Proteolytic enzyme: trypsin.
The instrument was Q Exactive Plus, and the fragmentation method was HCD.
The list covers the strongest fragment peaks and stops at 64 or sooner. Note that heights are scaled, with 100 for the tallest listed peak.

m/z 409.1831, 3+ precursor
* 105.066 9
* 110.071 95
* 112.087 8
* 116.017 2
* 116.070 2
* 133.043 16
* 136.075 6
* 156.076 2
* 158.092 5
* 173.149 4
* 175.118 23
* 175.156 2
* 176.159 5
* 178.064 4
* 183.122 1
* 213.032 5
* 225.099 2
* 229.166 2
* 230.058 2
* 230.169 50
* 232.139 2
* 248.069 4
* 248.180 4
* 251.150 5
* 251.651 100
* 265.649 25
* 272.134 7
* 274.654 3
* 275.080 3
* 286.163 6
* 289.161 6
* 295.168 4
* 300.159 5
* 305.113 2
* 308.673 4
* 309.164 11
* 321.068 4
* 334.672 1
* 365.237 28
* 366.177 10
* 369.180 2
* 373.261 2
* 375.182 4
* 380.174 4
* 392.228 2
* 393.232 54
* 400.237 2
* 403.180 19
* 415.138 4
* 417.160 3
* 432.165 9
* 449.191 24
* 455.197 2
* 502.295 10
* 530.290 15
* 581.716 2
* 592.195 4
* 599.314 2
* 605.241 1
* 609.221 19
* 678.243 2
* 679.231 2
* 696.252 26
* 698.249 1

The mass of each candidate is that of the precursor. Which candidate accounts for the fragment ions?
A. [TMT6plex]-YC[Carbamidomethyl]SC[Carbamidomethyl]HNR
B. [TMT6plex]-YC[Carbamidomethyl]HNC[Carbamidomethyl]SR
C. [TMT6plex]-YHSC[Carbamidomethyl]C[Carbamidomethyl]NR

C ([TMT6plex]-YHSC[Carbamidomethyl]C[Carbamidomethyl]NR). Compare the matched b and y ions: 4 for A, 3 for B and 12 for C.

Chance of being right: 99%
Assigned peaks: immonium H = 110.071, immonium R-NH3 = 112.087, immonium C(cam) = 133.043, immonium Y = 136.075, y1-NH3 = 158.092, y1 = 175.118, y3²⁺ = 225.099, internal-SC[Carbamidomethyl]-H2O = 230.058, tag ion = 230.169, internal-SC[Carbamidomethyl] = 248.069, b2²⁺ = 265.649, y2-NH3 = 272.134, internal-C[Carbamidomethyl]N = 275.080, y2 = 289.161, b3-H2O²⁺ = 300.159, y4²⁺ = 305.113, b3²⁺ = 309.164, internal-C[Carbamidomethyl]C[Carbamidomethyl] = 321.068, a1 = 365.237, b4-H2O²⁺ = 380.174, b1 = 393.232, precursor-H2O³⁺ = 403.180, y6²⁺ = 417.160, y3-NH3 = 432.165, y3 = 449.191, a2 = 502.295, b2 = 530.290, y4-NH3 = 592.195, b3-H2O = 599.314, y4 = 609.221, y5-H2O = 678.243, y5-NH3 = 679.231, y5 = 696.252